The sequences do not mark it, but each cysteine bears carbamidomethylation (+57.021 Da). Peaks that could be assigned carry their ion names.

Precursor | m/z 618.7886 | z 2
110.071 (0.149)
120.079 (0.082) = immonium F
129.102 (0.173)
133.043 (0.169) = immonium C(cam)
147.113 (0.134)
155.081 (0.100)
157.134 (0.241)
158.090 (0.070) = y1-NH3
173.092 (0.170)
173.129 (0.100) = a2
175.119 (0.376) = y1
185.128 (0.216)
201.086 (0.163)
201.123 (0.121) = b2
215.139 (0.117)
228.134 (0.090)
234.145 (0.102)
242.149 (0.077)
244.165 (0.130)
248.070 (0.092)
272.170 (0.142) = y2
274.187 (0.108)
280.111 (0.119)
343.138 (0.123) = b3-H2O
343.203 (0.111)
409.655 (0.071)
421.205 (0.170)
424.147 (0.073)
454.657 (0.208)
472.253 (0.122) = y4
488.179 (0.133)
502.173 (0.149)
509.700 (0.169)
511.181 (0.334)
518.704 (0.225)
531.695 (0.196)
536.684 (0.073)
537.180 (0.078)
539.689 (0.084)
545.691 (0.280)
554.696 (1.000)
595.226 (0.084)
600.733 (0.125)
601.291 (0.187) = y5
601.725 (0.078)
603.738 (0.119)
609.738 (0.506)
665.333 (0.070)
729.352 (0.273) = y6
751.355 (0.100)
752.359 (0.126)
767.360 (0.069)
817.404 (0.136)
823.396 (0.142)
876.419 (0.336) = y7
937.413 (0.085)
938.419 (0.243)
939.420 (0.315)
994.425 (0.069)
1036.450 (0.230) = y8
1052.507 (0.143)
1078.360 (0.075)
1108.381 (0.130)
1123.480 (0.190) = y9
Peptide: LSCFQEEAPR, secure
PTMs: only the fixed ones; Error: +1.8 ppm; Intensity explained: 24%; Bonds covered: 8 of 9; Neutral mass: 1235.563 Da

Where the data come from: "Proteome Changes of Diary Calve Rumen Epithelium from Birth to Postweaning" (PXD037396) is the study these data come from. Taxon: Bos taurus. The study follows how the rumen epithelium of dairy calves changes in protein make-up from birth to after weaning. Male Holstein calves were sampled at day 0, 30, 60 and 90 of age, five per age. Their rumen epithelium was profiled by label-free shotgun proteomics. Conditions of this sample: strain: Holstein; material: rumen epithelium. Proteolysis was carried out with trypsin. MS2 spectra: HCD, acquired on Q Exactive HF.